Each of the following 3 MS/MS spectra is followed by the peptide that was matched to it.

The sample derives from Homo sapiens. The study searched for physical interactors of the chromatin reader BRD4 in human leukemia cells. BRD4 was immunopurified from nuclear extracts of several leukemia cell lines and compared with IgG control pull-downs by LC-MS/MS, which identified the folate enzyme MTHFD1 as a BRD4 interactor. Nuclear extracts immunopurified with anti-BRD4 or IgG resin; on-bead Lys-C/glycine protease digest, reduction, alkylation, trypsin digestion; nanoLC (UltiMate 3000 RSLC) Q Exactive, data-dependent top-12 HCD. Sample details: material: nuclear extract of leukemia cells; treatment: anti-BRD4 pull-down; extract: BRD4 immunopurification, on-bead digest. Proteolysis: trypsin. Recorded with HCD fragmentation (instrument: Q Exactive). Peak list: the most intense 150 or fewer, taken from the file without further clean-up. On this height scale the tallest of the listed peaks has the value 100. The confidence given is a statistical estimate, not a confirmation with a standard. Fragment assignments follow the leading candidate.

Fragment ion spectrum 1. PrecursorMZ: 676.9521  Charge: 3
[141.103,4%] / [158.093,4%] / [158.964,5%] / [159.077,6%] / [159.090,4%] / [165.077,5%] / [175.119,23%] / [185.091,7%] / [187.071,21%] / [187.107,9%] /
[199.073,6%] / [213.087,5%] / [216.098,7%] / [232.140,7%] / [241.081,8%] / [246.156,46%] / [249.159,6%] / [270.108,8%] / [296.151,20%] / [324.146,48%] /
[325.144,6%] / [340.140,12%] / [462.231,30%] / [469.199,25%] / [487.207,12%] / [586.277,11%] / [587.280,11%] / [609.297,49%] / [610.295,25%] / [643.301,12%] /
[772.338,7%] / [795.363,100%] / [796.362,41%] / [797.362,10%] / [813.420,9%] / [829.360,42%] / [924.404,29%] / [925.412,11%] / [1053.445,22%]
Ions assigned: [(175.12, "y1"), (246.16, "y2"), (462.23, "y4"), (609.30, "y5"), (795.36, "y7"), (924.40, "y8"), (1053.45, "y9"), (324.15, "b2"), (487.21, "b3"), (586.28, "b4"), (643.30, "b5"), (772.34, "b6"), (829.36, "b7"), (158.09, "y1-17"), (469.20, "b3-18"), (296.15, "a2"), (159.08, "internal GE-28"), (187.07, "internal GE"), (159.09, "imm W"), (610.30, "y5 isotope"), (796.36, "y7 isotope"), (797.36, "y7 2nd isotope"), (925.41, "y8 isotope")]
ID: HWYVGEGM[+15.9949]EEGEFSEAR
Estimated probability: 99%
Calculated monoisotopic mass: 2027.8320 Da
Measured neutral mass: 2027.834 Da
Termini: one end was not made by the enzyme

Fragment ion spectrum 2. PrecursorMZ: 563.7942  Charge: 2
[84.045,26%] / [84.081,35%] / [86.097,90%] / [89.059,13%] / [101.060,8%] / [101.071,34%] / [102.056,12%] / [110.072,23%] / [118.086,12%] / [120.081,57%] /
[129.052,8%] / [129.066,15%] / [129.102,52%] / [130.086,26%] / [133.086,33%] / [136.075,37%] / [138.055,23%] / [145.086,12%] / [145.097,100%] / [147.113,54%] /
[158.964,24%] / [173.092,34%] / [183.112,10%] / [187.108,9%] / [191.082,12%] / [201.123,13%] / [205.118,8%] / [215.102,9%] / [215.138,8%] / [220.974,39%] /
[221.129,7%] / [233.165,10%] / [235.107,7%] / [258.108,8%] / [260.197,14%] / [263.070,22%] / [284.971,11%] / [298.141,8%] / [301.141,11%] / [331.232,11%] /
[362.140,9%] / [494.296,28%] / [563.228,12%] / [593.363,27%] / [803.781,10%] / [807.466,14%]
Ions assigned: [(147.11, "y1"), (260.20, "y2"), (331.23, "y3"), (494.30, "y4"), (593.36, "y5"), (807.47, "y7"), (173.09, "b2"), (129.10, "y1-18"), (130.09, "y1-17"), (145.10, "a2"), (187.11, "internal DV-28"), (215.10, "internal DV"), (235.11, "internal YA"), (263.07, "internal M[+15.9949]D"), (362.14, "internal M[+15.9949]DV"), (84.08, "imm K-17"), (86.10, "imm L/I"), (136.08, "imm Y")]
ID: TAM[+15.9949]DVVYALK
Estimated probability: 99%
Calculated monoisotopic mass: 1125.5740 Da
Protein match: Histone H4 (H4C1, P62805)
Measured neutral mass: 1125.574 Da
Termini: one end was not made by the enzyme

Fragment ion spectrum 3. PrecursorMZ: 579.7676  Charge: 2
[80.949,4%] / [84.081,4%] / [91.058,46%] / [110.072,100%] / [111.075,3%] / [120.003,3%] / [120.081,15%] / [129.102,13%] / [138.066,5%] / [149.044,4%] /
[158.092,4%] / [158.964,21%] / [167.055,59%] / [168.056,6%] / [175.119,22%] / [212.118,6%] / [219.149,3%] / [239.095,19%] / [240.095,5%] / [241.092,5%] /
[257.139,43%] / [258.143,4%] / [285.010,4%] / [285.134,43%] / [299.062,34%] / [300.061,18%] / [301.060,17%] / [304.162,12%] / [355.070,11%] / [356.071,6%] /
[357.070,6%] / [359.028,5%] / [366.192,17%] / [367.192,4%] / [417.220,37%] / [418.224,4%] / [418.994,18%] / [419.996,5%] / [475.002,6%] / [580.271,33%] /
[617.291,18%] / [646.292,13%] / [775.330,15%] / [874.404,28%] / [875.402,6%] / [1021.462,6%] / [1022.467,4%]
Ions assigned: [(175.12, "y1"), (417.22, "y4"), (646.29, "y7"), (775.33, "y8"), (874.40, "y9"), (1021.46, "y10"), (285.13, "b2"), (158.09, "y1-17"), (366.19, "b3-18"), (257.14, "a2"), (110.07, "imm H"), (120.08, "imm F"), (111.08, "imm H isotope"), (258.14, "a2 isotope"), (367.19, "b3-18 isotope"), (418.22, "y4 isotope"), (875.40, "y9 isotope"), (1022.47, "y10 isotope")]
ID: HFVEGGDAGNR
Estimated probability: 99%
Calculated monoisotopic mass: 1157.5214 Da
Protein match: Large ribosomal subunit protein uL30 (RPL7, P18124)
Measured neutral mass: 1157.521 Da
Termini: one end was not made by the enzyme